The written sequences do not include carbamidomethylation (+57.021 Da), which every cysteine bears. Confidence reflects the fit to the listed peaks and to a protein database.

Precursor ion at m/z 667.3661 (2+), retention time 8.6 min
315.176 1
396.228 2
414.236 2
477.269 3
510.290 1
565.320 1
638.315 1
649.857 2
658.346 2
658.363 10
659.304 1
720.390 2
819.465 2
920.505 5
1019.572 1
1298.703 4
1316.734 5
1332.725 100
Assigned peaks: 477.269 -> y_5; 720.390 -> y_7 +KD; 819.465 -> y_8 +V; 920.505 -> y_9 +T; 1019.572 -> y_10 +V; 510.290 -> y_10^2; 414.236 -> b_4; 396.228 -> b_4-H2O; 658.363 -> prec-H2O^2
Sequence: EGKVTVKDGATTK (90%)
Modifications: none
Formula: C56H100N16O21
Calculated monoisotopic mass: 1332.7249 Da
Precursor mass error: -5.4 ppm
Intensity explained: 19%
Organism: Caulobacter vibrioides
Measured neutral mass: 1332.718 Da

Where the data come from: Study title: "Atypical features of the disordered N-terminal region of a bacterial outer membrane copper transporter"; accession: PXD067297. organism=Caulobacter vibrioides NA1000. Sample details: strain: NA1000; medium: PYE. Enzyme used for proteolysis: trypsin. Spectrometer: timsTOF Pro.